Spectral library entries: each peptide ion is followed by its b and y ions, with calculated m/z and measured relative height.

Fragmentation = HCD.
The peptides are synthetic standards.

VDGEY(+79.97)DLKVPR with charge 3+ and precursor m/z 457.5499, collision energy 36
m=175.119;h=240 <y1+>
m=215.103;h=110 <b2+>
m=250.171;h=20 <y4++>
m=272.172;h=999 <y2+>
m=306.713;h=70 <y5++>
m=364.227;h=20 <y6++>
m=371.240;h=609 <y3+>
m=485.742;h=190 <y7++>
m=499.335;h=490 <y4+>
m=550.263;h=50 <y8++>
m=578.774;h=220 <y9++>
m=612.419;h=360 <y5+>
m=636.287;h=80 <y10++>
m=727.446;h=290 <y6+>
m=970.476;h=170 <y7+>
m=1000.402;h=20 <b8+>
m=1099.518;h=20 <y8+>

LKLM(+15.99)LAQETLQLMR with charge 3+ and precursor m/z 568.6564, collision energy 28
m=175.119;h=130 <y1+>
m=242.186;h=90 <b2+>
m=274.155;h=30 <y4++>
m=306.159;h=180 <y2+>
m=330.697;h=60 <y5++>
m=343.717;h=50 <b6++>
m=355.270;h=20 <b3+>
m=381.221;h=50 <y6++>
m=407.746;h=70 <b7++>
m=419.243;h=400 <y3+>
m=445.742;h=100 <y7++>
m=472.268;h=60 <b8++>
m=502.306;h=70 <b4+>
m=522.792;h=120 <b9++>
m=545.290;h=30 <y9++>
m=547.302;h=999 <y4+>
m=615.390;h=110 <b5+>
m=643.363;h=50 <b11++>
m=660.386;h=569 <y5+>
m=686.427;h=200 <b6+>
m=761.434;h=380 <y6+>
m=795.939;h=30 <y13++>
m=814.486;h=160 <b7+>
m=890.476;h=330 <y7+>
m=943.528;h=120 <b8+>
m=1018.535;h=60 <y8+>
m=1044.576;h=130 <b9+>
m=1157.660;h=40 <b10+>

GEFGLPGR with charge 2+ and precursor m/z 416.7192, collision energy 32
m=175.119;h=180 <y1+>
m=187.071;h=290 <b2+>
m=221.642;h=30 <y4++>
m=232.140;h=30 <y2+>
m=323.687;h=40 <y6++>
m=329.193;h=999 <y3+>
m=334.140;h=20 <b3+>
m=391.161;h=30 <b4+>
m=442.277;h=180 <y4+>
m=499.299;h=969 <y5+>
m=646.367;h=679 <y6+>

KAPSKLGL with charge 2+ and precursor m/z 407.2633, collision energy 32
m=132.102;h=73 <y1+>
m=189.123;h=122 <y2+>
m=200.139;h=195 <b2+>
m=302.207;h=49 <y3+>
m=307.697;h=560 <y6++>
m=384.224;h=146 <b4+>
m=430.302;h=244 <y4+>
m=512.319;h=24 <b5+>
m=517.334;h=292 <y5+>
m=614.387;h=999 <y6+>
m=685.424;h=244 <y7+>